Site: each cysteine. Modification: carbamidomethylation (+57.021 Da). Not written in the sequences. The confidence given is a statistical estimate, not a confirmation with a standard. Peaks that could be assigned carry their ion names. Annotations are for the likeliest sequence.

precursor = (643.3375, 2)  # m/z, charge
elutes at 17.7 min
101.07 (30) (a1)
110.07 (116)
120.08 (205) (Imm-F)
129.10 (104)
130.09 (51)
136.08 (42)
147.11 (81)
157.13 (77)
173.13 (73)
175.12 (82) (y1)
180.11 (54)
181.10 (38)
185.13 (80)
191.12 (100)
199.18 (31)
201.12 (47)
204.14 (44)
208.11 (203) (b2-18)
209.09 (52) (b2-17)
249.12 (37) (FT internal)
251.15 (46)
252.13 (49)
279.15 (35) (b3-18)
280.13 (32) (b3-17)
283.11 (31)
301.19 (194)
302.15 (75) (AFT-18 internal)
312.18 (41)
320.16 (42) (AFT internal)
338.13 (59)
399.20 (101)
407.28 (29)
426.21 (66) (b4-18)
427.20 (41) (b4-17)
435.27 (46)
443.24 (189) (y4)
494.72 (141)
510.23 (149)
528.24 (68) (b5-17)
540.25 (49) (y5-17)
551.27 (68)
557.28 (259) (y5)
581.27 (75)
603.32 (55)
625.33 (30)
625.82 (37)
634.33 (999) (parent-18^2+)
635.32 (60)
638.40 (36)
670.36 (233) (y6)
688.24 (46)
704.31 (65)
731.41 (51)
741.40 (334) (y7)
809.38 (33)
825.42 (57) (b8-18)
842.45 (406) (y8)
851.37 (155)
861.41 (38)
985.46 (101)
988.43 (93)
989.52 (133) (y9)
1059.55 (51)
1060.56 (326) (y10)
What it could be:
1. QPAFTAINPNGR	very high, 99%
Mods: none | Molecular formula: C56H88N18O17 | Theoretical neutral mass: 1284.6575 Da | Matched intensity: 58% | Cleavages seen: 8 of 11 | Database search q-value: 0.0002 | Protein match: Glutathione S-transferase, putative (VC_A0584, Q9KM05) | Neutral mass: 1284.660 Da | Order not fixed by the main ion series: Q1-P2, P9-G11
Further peaks fit a co-eluting peptide: ALLHFCENPGK, charge 2, m/z 643.32; its peaks: y1 147.11, b2 185.13, y2 204.14, y3 301.19, b4 435.27, y7 851.37, b8 985.46, y8 988.43

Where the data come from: Organism(s): Vibrio cholerae O1 biovar El Tor str. N16961. Sample conditions: strain: N16961; material: membrane fraction; fraction: gel band 10. The protease here was trypsin. The peptides were measured on Orbitrap Fusion Lumos.